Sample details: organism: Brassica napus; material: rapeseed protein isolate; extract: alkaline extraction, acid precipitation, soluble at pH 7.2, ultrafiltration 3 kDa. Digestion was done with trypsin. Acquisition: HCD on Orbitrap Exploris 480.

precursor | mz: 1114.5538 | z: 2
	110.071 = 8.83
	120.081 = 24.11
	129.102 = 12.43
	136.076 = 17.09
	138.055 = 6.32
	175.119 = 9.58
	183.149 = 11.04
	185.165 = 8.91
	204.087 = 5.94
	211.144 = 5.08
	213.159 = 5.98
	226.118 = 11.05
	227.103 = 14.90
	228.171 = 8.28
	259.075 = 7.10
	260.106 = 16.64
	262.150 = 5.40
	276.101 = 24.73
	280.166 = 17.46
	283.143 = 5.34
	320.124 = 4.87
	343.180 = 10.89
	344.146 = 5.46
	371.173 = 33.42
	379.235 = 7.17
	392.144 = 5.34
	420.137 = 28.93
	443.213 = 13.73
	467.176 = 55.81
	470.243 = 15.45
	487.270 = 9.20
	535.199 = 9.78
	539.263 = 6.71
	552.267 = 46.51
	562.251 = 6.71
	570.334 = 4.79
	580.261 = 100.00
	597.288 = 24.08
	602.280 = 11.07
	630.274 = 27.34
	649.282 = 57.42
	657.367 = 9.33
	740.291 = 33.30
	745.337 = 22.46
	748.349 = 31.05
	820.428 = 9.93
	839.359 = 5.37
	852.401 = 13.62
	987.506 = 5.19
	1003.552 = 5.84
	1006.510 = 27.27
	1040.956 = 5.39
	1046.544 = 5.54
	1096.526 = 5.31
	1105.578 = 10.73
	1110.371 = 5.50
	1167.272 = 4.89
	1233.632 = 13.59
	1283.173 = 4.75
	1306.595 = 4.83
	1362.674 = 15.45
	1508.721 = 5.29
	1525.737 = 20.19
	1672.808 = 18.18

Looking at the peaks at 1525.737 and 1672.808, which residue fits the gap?
With a residue mass of 147.068, phenylalanine (F) matches the gap of 147.071.

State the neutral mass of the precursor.
2227.093 Da, where the mass equals 2 times (m/z − 1.00728).

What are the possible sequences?
1. VIDDIFYEQVWYSNPALR 0.99

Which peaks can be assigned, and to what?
[(175.119, "y1"), (570.334, "y5"), (657.367, "y6"), (820.428, "y7"), (1006.510, "y8"), (1105.578, "y9"), (1233.632, "y10"), (1362.674, "y11"), (1525.737, "y12"), (1672.808, "y13"), (213.159, "b2"), (443.213, "b4"), (1508.721, "y12-17"), (185.165, "a2"), (344.146, "IDD internal"), (120.081, "F immonium"), (136.076, "Y immonium")]